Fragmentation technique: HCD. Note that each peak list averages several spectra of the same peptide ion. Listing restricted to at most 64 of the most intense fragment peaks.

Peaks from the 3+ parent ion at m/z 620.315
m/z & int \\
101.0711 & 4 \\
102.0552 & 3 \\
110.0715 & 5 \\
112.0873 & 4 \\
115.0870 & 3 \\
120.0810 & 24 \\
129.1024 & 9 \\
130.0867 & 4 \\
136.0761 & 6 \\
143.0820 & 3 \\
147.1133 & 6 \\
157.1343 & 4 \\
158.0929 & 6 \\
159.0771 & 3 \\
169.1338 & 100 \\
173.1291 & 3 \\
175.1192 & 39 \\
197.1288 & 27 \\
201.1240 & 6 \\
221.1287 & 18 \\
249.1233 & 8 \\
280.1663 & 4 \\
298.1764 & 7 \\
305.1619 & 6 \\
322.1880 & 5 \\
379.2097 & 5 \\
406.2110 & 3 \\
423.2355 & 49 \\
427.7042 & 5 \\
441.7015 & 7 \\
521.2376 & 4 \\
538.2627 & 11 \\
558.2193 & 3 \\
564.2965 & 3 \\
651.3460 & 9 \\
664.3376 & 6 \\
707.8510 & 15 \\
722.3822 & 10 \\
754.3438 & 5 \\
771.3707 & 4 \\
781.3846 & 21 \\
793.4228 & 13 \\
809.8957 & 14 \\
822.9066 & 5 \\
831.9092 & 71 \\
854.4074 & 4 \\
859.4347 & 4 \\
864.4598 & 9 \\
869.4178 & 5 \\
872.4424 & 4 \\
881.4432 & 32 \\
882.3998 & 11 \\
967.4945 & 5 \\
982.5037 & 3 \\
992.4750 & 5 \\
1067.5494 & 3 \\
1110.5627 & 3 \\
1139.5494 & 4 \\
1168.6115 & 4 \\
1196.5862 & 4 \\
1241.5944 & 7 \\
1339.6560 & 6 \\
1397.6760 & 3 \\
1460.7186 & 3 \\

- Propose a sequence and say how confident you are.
  PVTFSAEQLAAALDTFR, carrying a sodium ion in place of a proton (+21.982 Da) at an undetermined site
Chance of being right: 99%

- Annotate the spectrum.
  imm. Q	101.0711
imm. R-NH3	112.0873
internal AA-CO	115.0870
imm. F	120.0810
internal AA	143.0820
y1-NH3	158.0929
internal SA	159.0771
a2	169.1338
internal VT-CO	173.1291
y1	175.1192
b2	197.1288
internal VT	201.1240
internal TF-CO	221.1287
internal TF	249.1233
b3-H2O	280.1663
b3	298.1764
y2-NH3	305.1619
y2	322.1880
y3-NH3	406.2110
y3	423.2355
y4-NH3	521.2376
y4	538.2627
y5	651.3460
y12++	664.3376
y13++	707.8510
y6	722.3822
b7	754.3438
y14++	781.3846
y7	793.4228
y15-H2O++	822.9066
y15++	831.9092
a8	854.4074
y8	864.4598
y16-H2O++	872.4424
y16++	881.4432
b8	882.3998
y13-NH3	1397.6760

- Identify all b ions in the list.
  b2, b3, b7 and b8.